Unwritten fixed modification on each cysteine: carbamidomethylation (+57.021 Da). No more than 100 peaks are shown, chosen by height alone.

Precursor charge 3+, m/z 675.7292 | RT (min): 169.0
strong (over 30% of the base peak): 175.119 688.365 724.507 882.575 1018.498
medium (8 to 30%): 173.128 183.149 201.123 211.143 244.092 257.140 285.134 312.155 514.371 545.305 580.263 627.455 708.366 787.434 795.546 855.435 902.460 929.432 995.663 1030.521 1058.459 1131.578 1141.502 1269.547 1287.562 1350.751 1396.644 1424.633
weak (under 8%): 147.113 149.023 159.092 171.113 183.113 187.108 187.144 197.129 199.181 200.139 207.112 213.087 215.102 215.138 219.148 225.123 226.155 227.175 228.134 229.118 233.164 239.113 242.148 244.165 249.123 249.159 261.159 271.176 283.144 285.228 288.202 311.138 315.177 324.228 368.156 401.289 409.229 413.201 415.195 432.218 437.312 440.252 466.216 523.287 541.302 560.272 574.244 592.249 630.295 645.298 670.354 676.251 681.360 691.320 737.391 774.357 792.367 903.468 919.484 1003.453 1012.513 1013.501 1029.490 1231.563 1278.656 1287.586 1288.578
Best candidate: KPDVTFVDQISAPIILLR
Posterior probability: 0.99
PTMs: none | Elemental formula: C94H157N23O26 | Explained intensity: 55% | Backbone bonds with an ion: 15 of 17 | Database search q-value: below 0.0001 | Order not shown by the fragments: K1-P2, D3-V4
Fragment ions: 173.128 (internal VT-28) | 175.119 (y1) | 183.113 (internal VT-18) | 183.149 (internal PI-28) | 187.108 (internal DV-28) | 199.181 (internal II-28) | 201.123 (internal VT) | 211.143 (internal PI) | 213.087 (internal PD) | 215.102 (internal DV) | 226.155 (b2) | 227.175 (internal II) | 242.148 (internal QI) | 244.092 (internal DQ) | 249.123 (internal TF) | 271.176 (y2-17) | 288.202 (y2) | 312.155 (internal PDV) | 324.228 (internal PII) | 401.289 (y3) | 413.201 (internal PDVT) | 437.312 (internal PIIL) | 440.252 (b4) | 514.371 (y4) | 523.287 (b5-18) | 541.302 (b5) | 560.272 (internal PDVTF) | 627.455 (y5) | 670.354 (b6-18) | 688.365 (b6) | 724.507 (y6) | 787.434 (b7) | 795.546 (y7) | 882.575 (y8) | 902.460 (b8) | 903.468 (b8 iso1) | 995.663 (y9) | 1012.513 (b9-18) | 1013.501 (b9-17) | 1030.521 (b9)

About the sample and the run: The sample derives from Schistosoma mansoni. Adult worms perfused from mice at 45 days, fixed in RNAlater, microdissected; sonicated, RapiGest denaturation, reduction/alkylation, trypsin digestion; nano-LC-MS/MS DDA on Q Exactive HF, Orbitrap Fusion (CID/HCD) or Q Exactive (geLC). The sample: material: male head; time: adult, 45 days after mouse infection; sex: male. Digestion protease: trypsin.